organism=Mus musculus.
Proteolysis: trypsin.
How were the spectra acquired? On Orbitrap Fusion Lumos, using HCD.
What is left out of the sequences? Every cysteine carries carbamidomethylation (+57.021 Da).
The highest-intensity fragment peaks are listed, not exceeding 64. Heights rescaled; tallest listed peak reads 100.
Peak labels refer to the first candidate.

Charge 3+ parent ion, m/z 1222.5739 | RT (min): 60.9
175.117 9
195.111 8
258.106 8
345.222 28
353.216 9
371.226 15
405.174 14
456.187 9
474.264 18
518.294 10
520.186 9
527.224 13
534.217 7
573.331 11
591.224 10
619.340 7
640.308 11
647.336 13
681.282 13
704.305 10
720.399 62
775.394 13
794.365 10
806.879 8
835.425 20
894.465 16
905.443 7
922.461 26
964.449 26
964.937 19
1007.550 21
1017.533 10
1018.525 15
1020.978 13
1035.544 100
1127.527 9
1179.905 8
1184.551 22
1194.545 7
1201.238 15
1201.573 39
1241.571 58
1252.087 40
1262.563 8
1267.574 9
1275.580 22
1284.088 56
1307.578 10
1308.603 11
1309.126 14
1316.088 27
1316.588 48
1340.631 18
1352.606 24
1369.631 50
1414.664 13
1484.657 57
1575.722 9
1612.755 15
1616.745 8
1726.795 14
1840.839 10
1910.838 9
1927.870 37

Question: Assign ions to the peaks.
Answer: 175.117 y1, 258.106 internal-EQ, 345.222 y3, 353.216 b3-H2O, 371.226 b3, 405.174 internal-FEQ, 474.264 y4, 518.294 b4, 520.186 internal-PM[Oxidation]M[Oxidation]Q, 534.217 internal-EFEQ, 573.331 y5, 591.224 internal-PM[Oxidation]M[Oxidation]QA, 619.340 a5, 647.336 b5, 704.305 internal-PM[Oxidation]M[Oxidation]QAI, 720.399 y6, 775.394 b6, 806.879 y14²⁺, 835.425 y7, 894.465 a7, 905.443 b7-NH3, 922.461 b7, 1007.550 a8, 1017.533 b8-H2O, 1018.525 b8-NH3, 1020.978 y18²⁺, 1035.544 b8, 1127.527 y9, 1184.551 y10, 1201.238 parent-CH4SO³⁺, 1201.573 parent-CH4SO³⁺+i, 1241.571 y11, 1284.088 y23-CH4SO²⁺, 1307.578 y23-NH3²⁺, 1316.088 y23²⁺, 1316.588 y23²⁺+i, 1352.606 y12-NH3, 1369.631 y12, 1484.657 y13, 1612.755 y14, 1726.795 y15, 1840.839 y16, 1910.838 y17-NH3, 1927.870 y17

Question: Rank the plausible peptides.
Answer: KIEFEQFLPM[Oxidation]M[Oxidation]QAISNNKDQGGYEDFVEGLR
Match probability: 99%

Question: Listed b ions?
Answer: b3, b4, b5, b6, b7 and b8.

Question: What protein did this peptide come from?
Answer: Myosin light chain 1/3, skeletal muscle isoform (Myl1, P05977), residues 101 to 131.

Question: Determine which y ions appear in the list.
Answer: y1, y3, y4, y5, y6, y7, y9, y10, y11, y12, y13, y14, y15, y16, y17, y18 and y23.